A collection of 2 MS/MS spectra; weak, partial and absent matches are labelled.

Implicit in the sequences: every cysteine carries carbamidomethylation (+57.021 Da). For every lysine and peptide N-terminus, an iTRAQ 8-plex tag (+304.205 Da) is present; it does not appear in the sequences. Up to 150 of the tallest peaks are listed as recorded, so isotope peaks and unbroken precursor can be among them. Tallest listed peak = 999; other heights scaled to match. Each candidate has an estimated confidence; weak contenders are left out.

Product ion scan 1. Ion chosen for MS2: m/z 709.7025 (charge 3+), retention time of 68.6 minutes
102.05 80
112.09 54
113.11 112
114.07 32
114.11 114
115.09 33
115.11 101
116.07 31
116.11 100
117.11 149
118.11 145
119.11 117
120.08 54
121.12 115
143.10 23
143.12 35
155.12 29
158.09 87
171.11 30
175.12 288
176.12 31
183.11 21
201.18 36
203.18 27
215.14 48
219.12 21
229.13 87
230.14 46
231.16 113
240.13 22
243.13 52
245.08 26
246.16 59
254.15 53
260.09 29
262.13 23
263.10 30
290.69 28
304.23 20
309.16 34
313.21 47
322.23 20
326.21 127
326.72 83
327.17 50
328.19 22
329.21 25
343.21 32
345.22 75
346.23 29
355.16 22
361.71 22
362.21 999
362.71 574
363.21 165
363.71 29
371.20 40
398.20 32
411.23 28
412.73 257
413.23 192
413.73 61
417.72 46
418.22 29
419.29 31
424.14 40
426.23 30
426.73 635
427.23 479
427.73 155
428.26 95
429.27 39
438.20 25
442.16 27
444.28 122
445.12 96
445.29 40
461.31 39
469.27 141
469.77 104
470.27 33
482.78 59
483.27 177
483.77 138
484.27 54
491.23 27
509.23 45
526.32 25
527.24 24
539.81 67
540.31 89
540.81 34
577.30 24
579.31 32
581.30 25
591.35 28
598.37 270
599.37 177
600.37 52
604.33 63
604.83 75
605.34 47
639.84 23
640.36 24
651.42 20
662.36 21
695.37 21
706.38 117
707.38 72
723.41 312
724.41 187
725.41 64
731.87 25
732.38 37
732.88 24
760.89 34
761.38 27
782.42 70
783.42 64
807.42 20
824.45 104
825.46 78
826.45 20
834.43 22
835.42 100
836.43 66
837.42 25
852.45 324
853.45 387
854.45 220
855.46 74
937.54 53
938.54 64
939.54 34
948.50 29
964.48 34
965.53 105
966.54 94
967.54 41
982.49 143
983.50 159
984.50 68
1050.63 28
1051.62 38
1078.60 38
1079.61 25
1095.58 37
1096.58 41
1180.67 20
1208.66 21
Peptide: ESSDENLMEHSLK
Certainty: 0.40
Observed mass: 2126.086 Da
Fragment matches: 651.42 = y3 +SLK, 326.21 = y3 2+, 469.27 = y9 3+, 723.41 = b4, 362.21 = b4 2+, 852.45 = b5 +E, 426.73 = b5 2+, 483.77 = b6 2+ +N, 540.31 = b7 2+ +L, 824.45 = a5, 724.41 = b4 13C

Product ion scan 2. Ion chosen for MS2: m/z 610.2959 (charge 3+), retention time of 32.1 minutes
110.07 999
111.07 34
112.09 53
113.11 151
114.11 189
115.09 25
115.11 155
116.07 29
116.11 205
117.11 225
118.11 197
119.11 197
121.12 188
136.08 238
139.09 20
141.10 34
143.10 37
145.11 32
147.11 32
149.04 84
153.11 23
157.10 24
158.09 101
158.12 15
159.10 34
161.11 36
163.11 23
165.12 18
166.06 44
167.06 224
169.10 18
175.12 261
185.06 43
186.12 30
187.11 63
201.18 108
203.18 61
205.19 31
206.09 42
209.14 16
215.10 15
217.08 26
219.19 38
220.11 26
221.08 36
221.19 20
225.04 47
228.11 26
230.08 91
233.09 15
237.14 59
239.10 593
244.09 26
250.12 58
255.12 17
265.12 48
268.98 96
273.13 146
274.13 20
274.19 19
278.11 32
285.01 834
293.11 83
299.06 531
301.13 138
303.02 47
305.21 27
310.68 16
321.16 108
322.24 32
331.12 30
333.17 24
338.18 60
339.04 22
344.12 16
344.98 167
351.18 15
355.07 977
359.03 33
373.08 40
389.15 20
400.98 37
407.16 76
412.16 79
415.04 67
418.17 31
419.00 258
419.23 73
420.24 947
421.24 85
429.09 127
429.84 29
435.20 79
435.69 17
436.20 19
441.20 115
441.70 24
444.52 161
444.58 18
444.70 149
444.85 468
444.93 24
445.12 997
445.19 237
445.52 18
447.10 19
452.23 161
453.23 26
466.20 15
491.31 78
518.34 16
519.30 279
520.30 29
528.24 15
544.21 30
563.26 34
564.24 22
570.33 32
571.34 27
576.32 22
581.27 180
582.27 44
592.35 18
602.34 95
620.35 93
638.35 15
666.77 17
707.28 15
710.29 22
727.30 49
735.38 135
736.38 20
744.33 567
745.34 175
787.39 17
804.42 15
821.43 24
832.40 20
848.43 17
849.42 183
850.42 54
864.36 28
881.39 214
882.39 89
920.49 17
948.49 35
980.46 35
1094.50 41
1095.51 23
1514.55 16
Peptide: no peptide assigned
Observed mass: 1827.866 Da

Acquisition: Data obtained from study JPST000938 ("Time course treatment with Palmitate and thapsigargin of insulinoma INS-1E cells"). The sample was sourced from Rattus rattus. Sample details: material: INS-1E insulinoma cells; strain: INS-1E. Protein cleavage by trypsin. Data were collected with HCD fragmentation on LTQ Orbitrap Velos. Fragment masses are of low resolution, good to about 0.5 m/z.